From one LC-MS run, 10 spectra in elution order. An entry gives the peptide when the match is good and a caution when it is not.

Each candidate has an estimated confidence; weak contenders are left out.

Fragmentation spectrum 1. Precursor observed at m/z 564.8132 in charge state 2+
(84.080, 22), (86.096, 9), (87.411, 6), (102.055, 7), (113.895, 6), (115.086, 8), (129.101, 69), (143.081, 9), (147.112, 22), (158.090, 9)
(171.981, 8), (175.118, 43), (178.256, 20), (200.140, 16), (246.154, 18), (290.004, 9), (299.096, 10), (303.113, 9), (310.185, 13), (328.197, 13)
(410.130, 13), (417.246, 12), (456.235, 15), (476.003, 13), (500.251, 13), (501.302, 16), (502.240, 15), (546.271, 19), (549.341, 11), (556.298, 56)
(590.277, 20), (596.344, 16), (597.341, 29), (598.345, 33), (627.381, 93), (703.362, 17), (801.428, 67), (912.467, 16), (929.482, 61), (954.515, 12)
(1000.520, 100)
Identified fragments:
- y1, 175.118
- y3, 417.246
- y5, 627.381
- y6, 801.428
- y7, 929.482
- y8, 1000.520
- b2, 200.140
- b3, 328.197
- b4, 502.240
- b8, 954.515
- y1-17, 158.090
- y7-17, 912.467
- y7-18^2, 456.235
- b3-18, 310.185
- precursor-17^2, 556.298
- internal-QC[+71.0371], 303.113
- immonium K-17, 84.080
- immonium L/I, 86.096
- immonium E, 102.055
Ranked matches:
1. KAQC[+71.0371]PIIER (good)

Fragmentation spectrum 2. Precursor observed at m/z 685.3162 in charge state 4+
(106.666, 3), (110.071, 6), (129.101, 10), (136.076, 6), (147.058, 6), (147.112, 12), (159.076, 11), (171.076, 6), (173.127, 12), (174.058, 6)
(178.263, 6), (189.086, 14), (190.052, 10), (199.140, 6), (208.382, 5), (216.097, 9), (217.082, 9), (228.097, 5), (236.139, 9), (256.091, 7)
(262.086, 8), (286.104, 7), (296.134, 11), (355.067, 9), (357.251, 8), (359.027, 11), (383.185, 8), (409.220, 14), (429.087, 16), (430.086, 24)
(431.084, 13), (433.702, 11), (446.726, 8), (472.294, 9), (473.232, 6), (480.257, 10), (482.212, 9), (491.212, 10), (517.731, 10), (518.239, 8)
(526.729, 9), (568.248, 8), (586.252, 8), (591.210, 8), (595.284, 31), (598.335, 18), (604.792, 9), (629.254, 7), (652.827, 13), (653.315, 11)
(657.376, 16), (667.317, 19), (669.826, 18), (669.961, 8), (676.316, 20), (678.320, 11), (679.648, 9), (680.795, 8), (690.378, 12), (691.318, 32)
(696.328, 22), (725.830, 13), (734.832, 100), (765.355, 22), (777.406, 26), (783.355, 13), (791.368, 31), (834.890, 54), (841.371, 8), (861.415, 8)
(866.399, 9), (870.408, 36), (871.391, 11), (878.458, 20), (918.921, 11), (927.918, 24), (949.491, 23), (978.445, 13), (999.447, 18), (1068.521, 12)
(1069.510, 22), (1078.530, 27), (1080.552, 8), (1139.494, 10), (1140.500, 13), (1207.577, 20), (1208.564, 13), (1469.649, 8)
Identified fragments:
- y1, 147.112
- y6, 690.378
- y7, 777.406
- y8, 878.458
- y9, 949.491
- y10, 1078.530
- y11, 1207.577
- y12^2, 691.318
- y13^2, 734.832
- y14^2, 791.368
- y15^2, 834.890
- y16^2, 870.408
- y17^2, 927.918
- y18^2, 978.445
- b2, 159.076
- b3, 296.134
- b4, 409.220
- b5, 480.257
- b6, 595.284
- b7, 696.328
- b8, 783.355
- b10, 999.447
- y1-18, 129.101
- y8-17, 861.415
- y13-18^2, 725.830
- y17-18^2, 918.921
- b7-18, 678.320
- b8-18, 765.355
- b8-18^2, 383.185
- b9-18, 866.399
- b9-18^2, 433.702
- b10-18^2, 491.212
- b11-18^2, 526.729
- b12-18, 1139.494
- internal-TS-18, 171.076
- internal-TS, 189.086
- internal-SQ, 216.097
- internal-DT, 217.082
- internal-SC[+71.0371], 262.086
- immonium H, 110.071
- b12-18 13C, 1140.500
Ranked matches:
1. SAHLADTSTDASISC[+71.0371]EEATSSQEAKK (good)

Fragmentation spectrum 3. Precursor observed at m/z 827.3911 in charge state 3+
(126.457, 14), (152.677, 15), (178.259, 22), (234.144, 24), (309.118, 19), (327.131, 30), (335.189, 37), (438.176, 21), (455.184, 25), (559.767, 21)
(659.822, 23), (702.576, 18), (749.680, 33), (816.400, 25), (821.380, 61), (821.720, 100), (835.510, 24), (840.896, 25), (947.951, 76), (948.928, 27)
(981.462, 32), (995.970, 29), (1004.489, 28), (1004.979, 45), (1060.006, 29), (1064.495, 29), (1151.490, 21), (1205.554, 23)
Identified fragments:
- y2, 234.144
- y3, 335.189
- y10, 981.462
- y11^2, 559.767
- y12, 1205.554
- y13^2, 659.822
- y18^2, 947.951
- y19^2, 1004.489
- y19-17^2, 995.970
- y20-17^2, 1060.006
- b3-18, 327.131
- b4-18, 455.184
- b20-18^2, 1064.495
- precursor-18^3, 821.380
- precursor-17^3, 821.720
Ranked matches:
1. ESQQLSQHSHISHGSAC[+71.0371]ASVTSK (good)

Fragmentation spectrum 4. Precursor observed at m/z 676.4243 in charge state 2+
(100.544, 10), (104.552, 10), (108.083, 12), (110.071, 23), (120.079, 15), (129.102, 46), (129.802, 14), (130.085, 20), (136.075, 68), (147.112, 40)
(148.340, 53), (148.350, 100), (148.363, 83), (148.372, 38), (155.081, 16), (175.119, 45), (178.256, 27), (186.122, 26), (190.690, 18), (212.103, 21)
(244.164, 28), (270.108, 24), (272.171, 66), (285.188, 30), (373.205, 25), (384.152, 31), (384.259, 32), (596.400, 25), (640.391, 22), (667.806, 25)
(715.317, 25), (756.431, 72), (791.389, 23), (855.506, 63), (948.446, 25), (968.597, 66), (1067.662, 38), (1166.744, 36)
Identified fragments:
- y1, 175.119
- y7, 756.431
- y8, 855.506
- y9, 968.597
- y10, 1067.662
- y11, 1166.744
- b2, 186.122
- b3, 285.188
- b4, 384.259
Ranked matches:
1. GKVVLVQVAVPSR (firm)

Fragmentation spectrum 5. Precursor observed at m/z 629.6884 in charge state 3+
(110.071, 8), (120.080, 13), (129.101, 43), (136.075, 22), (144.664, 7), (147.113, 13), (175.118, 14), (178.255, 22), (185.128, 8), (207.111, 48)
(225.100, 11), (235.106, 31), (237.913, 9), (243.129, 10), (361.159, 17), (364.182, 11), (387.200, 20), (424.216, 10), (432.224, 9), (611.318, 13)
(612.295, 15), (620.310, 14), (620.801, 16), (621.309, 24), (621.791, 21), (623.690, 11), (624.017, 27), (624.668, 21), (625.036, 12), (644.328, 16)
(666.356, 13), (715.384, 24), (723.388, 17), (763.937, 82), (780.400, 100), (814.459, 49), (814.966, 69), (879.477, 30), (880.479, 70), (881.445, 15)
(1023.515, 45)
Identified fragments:
- y1, 147.113
- y3, 424.216
- y13^2, 763.937
- y14^2, 814.459
- y1-18, 129.101
- precursor-18^3, 623.690
- precursor-17^3, 624.017
- immonium Y, 136.075
- y14^2 13C, 814.966
Ranked matches:
1. KMTPALNRPVLLENYK (good)

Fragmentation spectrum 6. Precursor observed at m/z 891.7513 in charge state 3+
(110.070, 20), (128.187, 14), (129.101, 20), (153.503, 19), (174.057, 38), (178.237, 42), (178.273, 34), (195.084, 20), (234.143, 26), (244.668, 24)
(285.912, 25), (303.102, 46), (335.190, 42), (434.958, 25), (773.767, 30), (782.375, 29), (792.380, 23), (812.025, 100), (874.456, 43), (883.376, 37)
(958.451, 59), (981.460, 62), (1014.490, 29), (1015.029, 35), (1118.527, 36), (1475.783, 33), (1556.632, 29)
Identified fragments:
- y2, 234.143
- y3, 335.190
- y10, 981.460
- y11, 1118.527
- y19^2, 1014.490
- b1, 174.057
- b2, 303.102
- y1-18, 129.101
- immonium H, 110.070
Ranked matches:
1. [+42.0106]-MESQQLSQHSPIFHGSAC[+71.0371]ASVTSK (good)

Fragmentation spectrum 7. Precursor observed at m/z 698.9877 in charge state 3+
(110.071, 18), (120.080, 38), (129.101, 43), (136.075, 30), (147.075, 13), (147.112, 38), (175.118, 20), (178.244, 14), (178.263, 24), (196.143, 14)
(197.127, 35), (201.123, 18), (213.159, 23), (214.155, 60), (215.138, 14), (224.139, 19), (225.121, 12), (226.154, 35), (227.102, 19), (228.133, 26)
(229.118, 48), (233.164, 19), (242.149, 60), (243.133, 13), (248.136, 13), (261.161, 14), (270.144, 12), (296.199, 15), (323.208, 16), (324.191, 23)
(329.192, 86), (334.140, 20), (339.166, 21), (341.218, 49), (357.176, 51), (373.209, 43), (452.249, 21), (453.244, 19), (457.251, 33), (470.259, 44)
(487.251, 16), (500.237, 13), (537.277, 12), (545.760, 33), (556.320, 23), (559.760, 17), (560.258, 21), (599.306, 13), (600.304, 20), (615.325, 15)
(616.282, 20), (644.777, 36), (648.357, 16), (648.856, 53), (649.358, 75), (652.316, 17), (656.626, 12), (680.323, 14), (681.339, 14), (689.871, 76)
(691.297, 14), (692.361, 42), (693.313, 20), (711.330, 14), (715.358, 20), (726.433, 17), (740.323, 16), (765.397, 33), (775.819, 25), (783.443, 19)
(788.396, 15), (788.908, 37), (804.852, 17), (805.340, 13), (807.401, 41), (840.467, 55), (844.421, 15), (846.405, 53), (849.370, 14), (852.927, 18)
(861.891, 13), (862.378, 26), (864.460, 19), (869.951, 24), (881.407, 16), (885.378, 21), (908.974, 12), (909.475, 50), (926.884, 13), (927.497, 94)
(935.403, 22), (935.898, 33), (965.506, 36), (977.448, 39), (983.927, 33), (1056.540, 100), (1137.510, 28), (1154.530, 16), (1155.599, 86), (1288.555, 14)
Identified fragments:
- y1, 147.112
- y3, 373.209
- y4, 487.251
- y5, 616.282
- y6, 715.358
- y7, 846.405
- y8, 977.448
- y10, 1288.555
- y10^2, 644.777
- y12^2, 775.819
- y13^2, 849.370
- y15^2, 935.403
- y16^2, 983.927
- b2, 226.154
- b7, 807.401
- b9^2, 559.760
- b12^2, 740.323
- b13^2, 804.852
- b14^2, 861.891
- y1-18, 129.101
- y15-17^2, 926.884
- precursor-17^3, 693.313
- internal-PTA, 270.144
- immonium H, 110.071
- immonium F, 120.080
- b9^2 13C, 560.258
- y15^2 13C, 935.898
Ranked matches:
1. KPTAFFDC[+71.0371]HMMVENPEK (good)

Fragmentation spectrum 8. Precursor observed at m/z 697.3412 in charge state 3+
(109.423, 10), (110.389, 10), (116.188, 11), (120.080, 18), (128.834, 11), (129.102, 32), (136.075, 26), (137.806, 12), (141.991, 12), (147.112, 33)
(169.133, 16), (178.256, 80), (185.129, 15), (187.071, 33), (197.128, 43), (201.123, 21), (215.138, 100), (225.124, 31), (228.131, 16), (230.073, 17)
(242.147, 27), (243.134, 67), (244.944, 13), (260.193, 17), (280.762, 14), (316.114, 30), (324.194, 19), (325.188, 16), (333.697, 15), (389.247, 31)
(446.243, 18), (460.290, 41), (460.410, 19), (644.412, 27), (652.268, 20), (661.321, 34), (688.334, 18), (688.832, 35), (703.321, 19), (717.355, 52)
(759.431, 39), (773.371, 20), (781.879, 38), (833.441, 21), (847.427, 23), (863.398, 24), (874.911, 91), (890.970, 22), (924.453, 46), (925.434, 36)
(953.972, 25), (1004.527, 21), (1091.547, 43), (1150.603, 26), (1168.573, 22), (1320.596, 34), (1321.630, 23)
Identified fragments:
- y1, 147.112
- y4, 389.247
- y5, 460.290
- y7, 644.412
- y8, 759.431
- y10, 1004.527
- y11, 1091.547
- y13, 1320.596
- y14^2, 717.355
- y15^2, 781.879
- y17^2, 874.911
- y18^2, 924.453
- b2, 243.134
- y1-18, 129.102
- y15-17^2, 773.371
- b2-18, 225.124
- b3-18, 324.194
- a2, 215.138
- internal-AL, 185.129
- internal-GE, 187.071
- internal-GEE, 316.114
Ranked matches:
1. ELVGEELNDSNMDALAGGKK (firm)

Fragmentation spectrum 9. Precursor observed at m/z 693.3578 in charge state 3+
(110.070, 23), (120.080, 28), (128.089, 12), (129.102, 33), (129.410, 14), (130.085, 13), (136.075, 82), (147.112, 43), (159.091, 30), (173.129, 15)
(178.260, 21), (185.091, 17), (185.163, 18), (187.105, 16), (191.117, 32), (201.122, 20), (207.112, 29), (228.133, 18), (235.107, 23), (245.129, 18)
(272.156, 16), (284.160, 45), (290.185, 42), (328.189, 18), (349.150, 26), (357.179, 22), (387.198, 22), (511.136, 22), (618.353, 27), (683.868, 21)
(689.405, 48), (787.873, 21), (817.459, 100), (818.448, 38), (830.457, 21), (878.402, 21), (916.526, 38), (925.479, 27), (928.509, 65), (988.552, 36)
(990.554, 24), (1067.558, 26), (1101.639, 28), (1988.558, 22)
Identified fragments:
- y1, 147.112
- y6, 689.405
- y7, 817.459
- y8, 916.526
- b2, 235.107
- b3, 349.150
- y1-18, 129.102
- y1-17, 130.085
- a2, 207.112
- internal-LQD, 357.179
- immonium Y, 136.075
Ranked matches:
1. AYNLQDLGADTVQANLMLK (good)

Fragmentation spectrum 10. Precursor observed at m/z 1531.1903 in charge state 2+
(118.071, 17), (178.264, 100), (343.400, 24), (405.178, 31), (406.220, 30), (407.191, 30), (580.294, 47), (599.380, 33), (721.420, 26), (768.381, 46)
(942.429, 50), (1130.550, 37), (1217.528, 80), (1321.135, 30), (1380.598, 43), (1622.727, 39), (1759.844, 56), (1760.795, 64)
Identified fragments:
- y4, 406.220
- y6, 580.294
- y8, 768.381
- y10, 942.429
- y13, 1217.528
- y14, 1380.598
- y16, 1622.727
- b4-18, 405.178
- internal-TSAF, 407.191
Ranked matches:
1. YTSAFWGENFVHELYSTSSSSTSSSATK (tentative)

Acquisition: Experimental condition: organism: Saccharomyces cerevisiae. The proteins had been digested by trypsin. Acquired with HCD fragmentation.